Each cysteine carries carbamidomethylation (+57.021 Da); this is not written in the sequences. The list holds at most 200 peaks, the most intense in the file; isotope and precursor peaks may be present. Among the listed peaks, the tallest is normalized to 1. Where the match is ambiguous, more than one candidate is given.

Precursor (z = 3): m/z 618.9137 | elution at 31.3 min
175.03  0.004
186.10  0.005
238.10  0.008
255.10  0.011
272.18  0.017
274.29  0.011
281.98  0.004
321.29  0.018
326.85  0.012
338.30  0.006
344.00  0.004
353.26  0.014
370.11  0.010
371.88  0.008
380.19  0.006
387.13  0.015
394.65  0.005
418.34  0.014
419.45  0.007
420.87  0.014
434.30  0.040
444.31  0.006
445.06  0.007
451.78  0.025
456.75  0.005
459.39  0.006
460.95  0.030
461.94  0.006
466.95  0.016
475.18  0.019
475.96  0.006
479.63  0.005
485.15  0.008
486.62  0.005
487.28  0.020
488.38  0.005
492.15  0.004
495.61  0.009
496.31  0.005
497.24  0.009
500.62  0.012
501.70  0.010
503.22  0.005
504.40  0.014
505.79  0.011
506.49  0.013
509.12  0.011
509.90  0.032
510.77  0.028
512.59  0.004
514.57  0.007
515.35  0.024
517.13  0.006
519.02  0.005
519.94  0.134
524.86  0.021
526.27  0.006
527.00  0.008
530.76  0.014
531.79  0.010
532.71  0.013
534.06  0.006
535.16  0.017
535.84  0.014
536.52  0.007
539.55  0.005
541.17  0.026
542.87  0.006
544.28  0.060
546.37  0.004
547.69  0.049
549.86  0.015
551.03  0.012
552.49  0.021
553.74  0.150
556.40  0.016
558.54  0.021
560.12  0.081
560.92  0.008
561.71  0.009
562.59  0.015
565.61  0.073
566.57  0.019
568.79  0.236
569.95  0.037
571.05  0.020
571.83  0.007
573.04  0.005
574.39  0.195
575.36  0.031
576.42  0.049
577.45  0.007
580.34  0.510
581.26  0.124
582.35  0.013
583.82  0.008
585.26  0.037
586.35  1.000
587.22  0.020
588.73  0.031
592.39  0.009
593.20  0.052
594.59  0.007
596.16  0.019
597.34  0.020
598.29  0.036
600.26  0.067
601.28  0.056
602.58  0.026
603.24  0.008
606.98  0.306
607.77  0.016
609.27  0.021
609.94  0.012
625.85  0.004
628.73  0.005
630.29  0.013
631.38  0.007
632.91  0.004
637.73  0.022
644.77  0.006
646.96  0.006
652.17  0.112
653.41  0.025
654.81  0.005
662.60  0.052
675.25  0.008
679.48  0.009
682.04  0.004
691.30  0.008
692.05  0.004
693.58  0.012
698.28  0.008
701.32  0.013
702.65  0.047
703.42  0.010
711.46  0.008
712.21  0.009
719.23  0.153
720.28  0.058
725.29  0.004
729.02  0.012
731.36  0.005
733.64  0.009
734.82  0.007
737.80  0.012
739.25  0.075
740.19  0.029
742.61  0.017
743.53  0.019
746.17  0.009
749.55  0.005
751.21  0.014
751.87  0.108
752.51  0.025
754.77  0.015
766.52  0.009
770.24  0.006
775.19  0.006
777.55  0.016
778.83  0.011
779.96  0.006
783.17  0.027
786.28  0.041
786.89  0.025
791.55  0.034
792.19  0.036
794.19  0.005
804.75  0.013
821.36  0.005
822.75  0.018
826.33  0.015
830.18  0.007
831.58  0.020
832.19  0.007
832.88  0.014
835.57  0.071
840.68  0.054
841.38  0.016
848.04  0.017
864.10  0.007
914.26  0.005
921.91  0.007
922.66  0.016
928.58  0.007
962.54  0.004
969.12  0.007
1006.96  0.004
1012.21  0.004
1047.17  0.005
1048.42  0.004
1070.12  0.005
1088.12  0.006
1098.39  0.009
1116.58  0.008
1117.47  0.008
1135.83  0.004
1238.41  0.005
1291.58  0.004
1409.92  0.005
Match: GQS[Phospho]PRIS[Phospho]ETSAM[Oxidation]CVR
Probability: 0.70
Next best: GQS[Phospho]PRISET[Phospho]SAM[Oxidation]CVR [0.25]
Protein match: Synaptonemal complex protein 2 (Sycp2, Q9CUU3)
Protein positions: 1138-1152
Ion assignments (best match): 434.30 = y3 +CVR; 652.17 = y5 +AM[Oxidation]; 739.25 = y6 +S; 568.79 = y9^2 +S[Phospho]ET; 751.87 = y12^2 +PRI; 835.57 = y13^2 +S[Phospho]; 719.23 = b6; 637.73 = b11^2; 840.68 = b14^2 +M[Oxidation]CV; 519.94 = y9-H3PO4^2; 576.42 = y10-H3PO4^2; 786.28 = y13-H3PO4^2; 509.90 = b9-H3PO4^2; 553.74 = b10-H3PO4^2; 588.73 = b11-H3PO4^2; 662.60 = b12-H3PO4^2; 560.12 = y9-NH3^2 or y9-H2O^2; 586.35 = precursor-H3PO4^3; 720.28 = b6+i; 740.19 = y6+i

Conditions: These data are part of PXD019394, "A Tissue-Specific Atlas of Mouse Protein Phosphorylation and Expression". The sample was prepared from Mus musculus. Sample conditions: run type: fraction series; material: testis; extract: phosphopeptides, SCX-IMAC enrichment; fraction: 4. Digestion of the proteins employed trypsin. MS2 spectra: CID, acquired on LTQ Orbitrap. Fragment tolerance: 0.5 m/z.